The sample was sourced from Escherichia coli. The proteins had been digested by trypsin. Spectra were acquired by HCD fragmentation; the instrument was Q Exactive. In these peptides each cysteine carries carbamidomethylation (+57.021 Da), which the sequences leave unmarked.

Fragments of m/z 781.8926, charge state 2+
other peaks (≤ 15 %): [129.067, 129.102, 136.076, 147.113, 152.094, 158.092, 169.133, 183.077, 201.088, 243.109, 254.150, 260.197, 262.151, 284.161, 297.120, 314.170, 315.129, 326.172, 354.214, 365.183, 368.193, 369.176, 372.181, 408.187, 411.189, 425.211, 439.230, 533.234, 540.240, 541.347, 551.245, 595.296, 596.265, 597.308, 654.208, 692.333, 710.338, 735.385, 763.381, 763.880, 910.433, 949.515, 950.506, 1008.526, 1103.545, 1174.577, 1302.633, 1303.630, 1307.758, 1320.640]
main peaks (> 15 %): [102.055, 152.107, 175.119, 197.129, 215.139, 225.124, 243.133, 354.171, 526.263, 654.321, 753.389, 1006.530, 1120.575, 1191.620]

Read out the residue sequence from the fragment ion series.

The precursor is at m/z 781.8926, its charge is 2+, and its neutral mass is 1561.771 Da.

From the C-terminus, the y series, with water plus one proton (19.018) as its origin:
y1 175.119: +156.101 = R
y2 262.151: +87.032 = S
y3 425.211: +163.060 = Y
y4 526.263: +101.052 = T
y5 597.308: +71.045 = A
y6 654.321: +57.013 = G
y7 753.389: +99.068 = V
y? 949.515: +196.126 = a gap that fits P + V (order open)
y? 1006.530: +57.015 = G
y? 1120.575: +114.045 = N
y? 1191.620: +71.045 = A
How far from the last y ion to MH+? 371.16 = an unresolved gap

b series (read from the N-terminus; start 1.007, a proton):
b2 243.133: +242.126 = a gap that fits E + L/I, or K + N (order open)
b3 372.181: +129.048 = E

These steps get as far as <242.126>EANG<196.126>VGATYSR, leaving the gaps open.

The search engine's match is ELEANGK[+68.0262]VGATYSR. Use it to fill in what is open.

242.126 = EL (calculated 242.127)
196.126 = K[+68.0262] (calculated 196.121)
Total: 1561.774 Da calculated, 1561.771 Da from the precursor.

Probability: 0.99
Fragment ions:
m/z 175.119: y1
m/z 262.151: y2
m/z 425.211: y3
m/z 526.263: y4
m/z 597.308: y5
m/z 654.321: y6
m/z 753.389: y7
m/z 949.515: y8
m/z 1006.530: y9
m/z 1120.575: y10
m/z 1191.620: y11
m/z 1320.640: y12
m/z 243.133: b2
m/z 372.181: b3
m/z 158.092: y1-NH3
m/z 408.187: y3-NH3
m/z 735.385: y7-H2O
m/z 368.193: y7-H2O^2+
m/z 1103.545: y10-NH3
m/z 1174.577: y11-NH3
m/z 1302.633: y12-H2O
m/z 1303.630: y12-NH3
m/z 225.124: b2-H2O
m/z 354.171: b3-H2O
m/z 540.240: b5-NH3
m/z 596.265: b6-H2O
m/z 102.055: a1
m/z 215.139: a2
m/z 129.067: internal-GA
m/z 183.077: internal-EA-H2O
m/z 201.088: internal-EA
m/z 243.109: internal-ANG
m/z 254.150: internal-GK[+68.0262]
m/z 297.120: internal-EAN-H2O
m/z 314.170: internal-LEA
m/z 315.129: internal-EAN
m/z 439.230: internal-ANGK[+68.0262]
m/z 136.076: imm. Y